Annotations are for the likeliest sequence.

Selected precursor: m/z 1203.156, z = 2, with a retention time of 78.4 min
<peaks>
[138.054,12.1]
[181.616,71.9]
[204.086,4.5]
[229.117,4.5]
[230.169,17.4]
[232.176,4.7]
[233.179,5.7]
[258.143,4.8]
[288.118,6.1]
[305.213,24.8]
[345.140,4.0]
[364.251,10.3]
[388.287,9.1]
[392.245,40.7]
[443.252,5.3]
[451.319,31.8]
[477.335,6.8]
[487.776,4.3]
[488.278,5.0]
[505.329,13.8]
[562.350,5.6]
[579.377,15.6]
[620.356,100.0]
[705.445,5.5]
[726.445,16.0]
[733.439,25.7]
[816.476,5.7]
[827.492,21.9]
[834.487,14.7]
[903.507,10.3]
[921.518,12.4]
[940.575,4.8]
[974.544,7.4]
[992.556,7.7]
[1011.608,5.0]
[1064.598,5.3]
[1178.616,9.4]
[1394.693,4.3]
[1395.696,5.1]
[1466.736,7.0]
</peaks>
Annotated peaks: 229.12: int ID, 288.12: int SEA, 305.21: cleaved tag, 345.14: int SAAD, 364.25: a1+, 392.25: b1+, 443.25: int IDIT, 451.32: y1+, 477.34: a2+, 505.33: b2+, 562.35: y2-NH3+, 579.38: y2+, 620.36: b3+, 705.45: a4+, 726.45: y3+, 733.44: b4+, 816.48: b5-H2O+, 827.49: y4+, 834.49: b5+, 903.51: b6-H2O+, 921.52: b6+, 940.58: y5+, 974.54: b7-H2O+, 992.56: b7+, 1011.61: y6+, 1178.62: b9+, 1394.69: b11+, 1395.70: b11+ M+1
Hits:
1. [TMTpro]-SIDITSAADSEAITFQK[TMTpro] [99%]
Modifications: a TMTpro tag on the N-terminus and a TMTpro tag on K17; Molecular formula: C93[13C]14H175N21[15N]4O36; Bonds covered: 14 of 16; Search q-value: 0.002; Protein: Calpain-2 catalytic subunit (CAPN2, P17655); Location: 241-257; Taxon: Homo sapiens

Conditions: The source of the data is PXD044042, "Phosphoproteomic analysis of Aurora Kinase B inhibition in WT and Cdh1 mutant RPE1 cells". The sample was prepared from Homo sapiens. Sample conditions: strain: RPE1; material: cells; tmt mix: wild type and Cdh1 mutant, barasertib and untreated. Proteolysis: trypsin. Spectra were recorded on Orbitrap Eclipse using HCD fragmentation.